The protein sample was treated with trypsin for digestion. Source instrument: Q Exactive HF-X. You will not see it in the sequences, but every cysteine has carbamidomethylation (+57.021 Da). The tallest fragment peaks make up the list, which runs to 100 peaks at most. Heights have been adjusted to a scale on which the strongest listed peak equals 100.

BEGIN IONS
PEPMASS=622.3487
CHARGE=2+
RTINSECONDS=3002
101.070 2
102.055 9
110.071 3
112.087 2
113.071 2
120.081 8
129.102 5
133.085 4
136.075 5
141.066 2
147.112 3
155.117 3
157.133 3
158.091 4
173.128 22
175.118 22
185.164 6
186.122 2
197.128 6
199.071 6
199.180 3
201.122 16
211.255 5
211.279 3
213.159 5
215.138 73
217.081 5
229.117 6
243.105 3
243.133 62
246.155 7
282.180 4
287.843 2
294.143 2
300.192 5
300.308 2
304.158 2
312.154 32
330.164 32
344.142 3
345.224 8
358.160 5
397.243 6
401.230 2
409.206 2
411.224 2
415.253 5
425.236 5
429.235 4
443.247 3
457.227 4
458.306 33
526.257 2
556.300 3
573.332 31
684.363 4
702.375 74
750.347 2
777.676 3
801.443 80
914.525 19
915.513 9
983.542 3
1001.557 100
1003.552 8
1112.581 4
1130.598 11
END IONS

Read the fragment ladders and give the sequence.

Since the precursor at m/z 622.3487 has charge 2+, its neutral mass is 1242.683 Da.

y series, read from the C-terminus, starting from water plus a proton (19.018):
y1 175.118: +156.100 = R
y2 246.155: +71.037 = A
y3 345.224: +99.069 = V
y4 458.306: +113.082 = L/I
y5 573.332: +115.026 = D
y6 702.375: +129.043 = E
y7 801.443: +99.068 = V
y8 914.525: +113.082 = L/I
y9 1001.557: +87.032 = S
y10 1130.598: +129.041 = E
Step from the final y ion to the whole peptide (MH+): 113.09 = L/I

b series from the N-terminal end, starting value H+ (1.007):
b2 243.133: +242.126 = a gap consistent with E + L/I, or K + N
b3 330.164: +87.031 = S
b4 443.247: +113.083 = L/I

Match = LESLVEDLVAR, mass (calc.) = 1242.682 Da. The mass differences alone cannot distinguish L from I.

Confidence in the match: high, 99%
Peak annotations:
102.055,Imm-E
112.087,Imm-R-NH3
158.091,y1-NH3
173.128,int(SL-CO)
175.118,y1
185.164,int(LV-CO)
199.071,int(ES-H2O)
201.122,int(SL)
213.159,int(LV)
215.138,a2
217.081,int(ES)
229.117,int(VE)
243.133,b2
246.155,y2
282.180,int(SLV-H2O)
300.192,int(SLV)
312.154,b3-H2O
330.164,b3
344.142,int(VED)
345.224,y3
358.160,int(EDL)
415.253,a4
425.236,b4-H2O
429.235,int(ESLV)
443.247,b4
457.227,int(LVED)
458.306,y4
556.300,y5-NH3
573.332,y5
684.363,y6-H2O
702.375,y6
801.443,y7
914.525,y8
983.542,y9-H2O
1001.557,y9
1112.581,y10-H2O
1130.598,y10